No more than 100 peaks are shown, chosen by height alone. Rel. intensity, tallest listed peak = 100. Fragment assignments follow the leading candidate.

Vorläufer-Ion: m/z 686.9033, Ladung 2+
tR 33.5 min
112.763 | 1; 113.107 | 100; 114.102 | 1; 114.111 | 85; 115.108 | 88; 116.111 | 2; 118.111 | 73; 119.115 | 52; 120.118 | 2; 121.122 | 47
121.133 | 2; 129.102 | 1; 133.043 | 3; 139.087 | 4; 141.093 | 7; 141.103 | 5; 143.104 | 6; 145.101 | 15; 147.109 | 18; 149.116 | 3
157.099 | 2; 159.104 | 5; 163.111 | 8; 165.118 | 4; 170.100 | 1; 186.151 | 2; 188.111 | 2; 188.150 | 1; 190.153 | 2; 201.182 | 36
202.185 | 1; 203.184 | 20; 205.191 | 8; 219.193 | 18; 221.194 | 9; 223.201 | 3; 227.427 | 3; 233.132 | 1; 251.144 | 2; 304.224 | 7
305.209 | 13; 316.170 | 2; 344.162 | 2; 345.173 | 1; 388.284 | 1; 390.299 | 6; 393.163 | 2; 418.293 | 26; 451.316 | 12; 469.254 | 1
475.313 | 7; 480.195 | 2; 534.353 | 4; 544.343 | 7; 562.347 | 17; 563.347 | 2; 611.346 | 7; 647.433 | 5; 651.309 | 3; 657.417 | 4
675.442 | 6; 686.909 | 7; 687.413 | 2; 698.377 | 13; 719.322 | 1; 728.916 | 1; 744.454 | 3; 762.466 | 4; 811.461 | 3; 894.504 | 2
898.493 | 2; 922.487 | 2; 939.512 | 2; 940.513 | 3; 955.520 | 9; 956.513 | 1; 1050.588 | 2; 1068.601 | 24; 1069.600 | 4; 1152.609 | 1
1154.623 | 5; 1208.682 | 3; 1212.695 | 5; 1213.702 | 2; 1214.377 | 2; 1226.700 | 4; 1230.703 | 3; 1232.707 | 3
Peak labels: 113.11 is reporter ion | 114.10 is reporter ion | 114.11 is reporter ion | 115.11 is reporter ion | 116.11 is reporter ion | 118.11 is reporter ion | 119.12 is reporter ion | 120.12 is reporter ion | 121.12 is reporter ion | 133.04 is immonium C(cam) | 305.21 is cleaved tag | 345.17 is internal-GSIS | 390.30 is a1 | 418.29 is b1 | 451.32 is y1 | 469.25 is y6-H2O++ | 475.31 is b2 | 534.35 is a3 | 544.34 is b3-H2O | 562.35 is b3 | 563.35 is b3 isotope | 611.35 is y2 | 657.42 is b4-H2O | 686.91 is precursor++ | 687.41 is precursor++ isotope | 698.38 is y3 | 744.45 is b5-H2O | 762.47 is b5 | 811.46 is y4 | 898.49 is y5 | 922.49 is b6 | 955.52 is y6
Best match: [iTRAQ8plex]-LGSISC[Carbamidomethyl]K[iTRAQ8plex] (confident, 99%)
Chemical formula: C45[13C]14H105N15[15N]2O17S; Theoretical neutral mass: 1371.8005 Da; Explained intensity: 68%; Protein match: Tyrosine--tRNA ligase (YARS1, A0A452EL91); Protein positions: 514-520; Precursor neutral mass: 1371.792 Da

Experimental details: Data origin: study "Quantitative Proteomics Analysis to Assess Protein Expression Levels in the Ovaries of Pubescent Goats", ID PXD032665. The analysed material came from Capra hircus. Digestion enzyme: trypsin. Instrument: Q Exactive HF.